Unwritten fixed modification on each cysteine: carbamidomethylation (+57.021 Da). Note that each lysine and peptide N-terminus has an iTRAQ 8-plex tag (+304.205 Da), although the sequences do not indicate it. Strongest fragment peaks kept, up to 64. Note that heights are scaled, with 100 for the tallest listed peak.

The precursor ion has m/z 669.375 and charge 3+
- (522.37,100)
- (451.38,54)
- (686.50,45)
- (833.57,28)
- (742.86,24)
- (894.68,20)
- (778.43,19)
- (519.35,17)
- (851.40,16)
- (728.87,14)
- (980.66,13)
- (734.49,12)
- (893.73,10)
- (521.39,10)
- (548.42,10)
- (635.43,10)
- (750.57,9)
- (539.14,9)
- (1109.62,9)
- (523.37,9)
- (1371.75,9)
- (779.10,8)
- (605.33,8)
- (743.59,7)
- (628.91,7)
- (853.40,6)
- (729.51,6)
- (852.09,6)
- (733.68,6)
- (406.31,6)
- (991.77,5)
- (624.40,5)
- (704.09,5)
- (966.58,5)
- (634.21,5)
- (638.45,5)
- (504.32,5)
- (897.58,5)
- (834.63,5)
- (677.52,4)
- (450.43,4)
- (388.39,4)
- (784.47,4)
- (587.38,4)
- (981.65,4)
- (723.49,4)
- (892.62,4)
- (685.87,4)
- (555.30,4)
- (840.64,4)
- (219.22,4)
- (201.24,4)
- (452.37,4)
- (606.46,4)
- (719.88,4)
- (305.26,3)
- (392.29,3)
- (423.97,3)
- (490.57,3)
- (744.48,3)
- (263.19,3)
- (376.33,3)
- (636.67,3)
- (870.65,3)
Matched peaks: 451.38 y1+ +K, 522.37 y2+ +A, 635.43 y3+ +I, 750.57 y4+ +D, 897.58 y5+ +M[Oxidation], 587.38 y7++ +FE, 406.31 b1+ +T, 519.35 b2+ +I, 606.46 b3+ +S, 734.49 b4+ +Q, 833.57 b5+ +V, 980.66 b6+ +F, 1109.62 b7+ +E, 555.30 b7++, 1371.75 b9+ +M[Oxidation]D, 686.50 b9++, 742.86 b10++ +I, 778.43 b11++ +A, 677.52 b9-H2O++, 452.37 y1+ 13C, 523.37 y2+ 13C, 834.63 b5+ 13C, 981.65 b6+ 13C
Leading candidate: TISQVFEM[Oxidation]DIAK (prob. 99%)
PTMs: oxidation on M8
Chemical formula: C75[13C]14H148N20[15N]2O27S
Theoretical neutral mass: 2005.1015 Da
Share of listed intensity explained: 62%
Observed mass: 2005.103 Da
Stretches of unproven order: none

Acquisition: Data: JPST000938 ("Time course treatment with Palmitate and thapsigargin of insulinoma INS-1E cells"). The sample comes from Rattus rattus. Sample details: material: INS-1E insulinoma cells; strain: INS-1E. Proteolysis: trypsin. Fragmentation by CID; spectra measured on LTQ Orbitrap Velos. Fragment masses are of low resolution, good to about 0.5 m/z.